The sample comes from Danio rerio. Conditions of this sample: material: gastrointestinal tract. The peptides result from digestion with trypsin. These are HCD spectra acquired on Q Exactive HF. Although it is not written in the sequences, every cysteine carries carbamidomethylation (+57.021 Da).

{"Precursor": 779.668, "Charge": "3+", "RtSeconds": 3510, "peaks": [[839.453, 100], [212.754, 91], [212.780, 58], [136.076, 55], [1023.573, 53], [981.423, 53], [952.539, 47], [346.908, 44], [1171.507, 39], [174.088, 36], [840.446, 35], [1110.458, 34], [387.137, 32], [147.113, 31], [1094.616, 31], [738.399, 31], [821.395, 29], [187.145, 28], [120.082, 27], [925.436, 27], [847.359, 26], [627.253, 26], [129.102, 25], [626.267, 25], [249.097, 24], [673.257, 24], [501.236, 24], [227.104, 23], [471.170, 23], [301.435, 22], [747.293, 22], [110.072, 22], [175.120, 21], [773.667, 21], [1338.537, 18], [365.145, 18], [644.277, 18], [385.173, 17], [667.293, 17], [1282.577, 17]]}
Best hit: QHTYNPEEDLECYSHTWK
P(correct): 90%
Close rivals: none close
Modifications: only the fixed ones; Formula: C102H141N27O35S; Theoretical neutral mass: 2335.9804 Da; From protein: F-box only protein 50 (nccrp1, Q568V3); Taxon: Danio rerio; Measured neutral mass: 2335.982 Da; Order not shown by the fragments: Q1-N5, P6-L10, Y13-W17
Fragment ions:
110.072,Imm-H
129.102,y1-H2O
136.076,Imm-Y
147.113,y1
249.097,b2-NH3
471.170,internal-PEED
626.267,b5-H2O
627.253,b5-NH3
644.277,b5
773.667,precursor-H2O³⁺
821.395,y6
847.359,y13²⁺
981.423,y7
1110.458,y8
1338.537,b11-H2O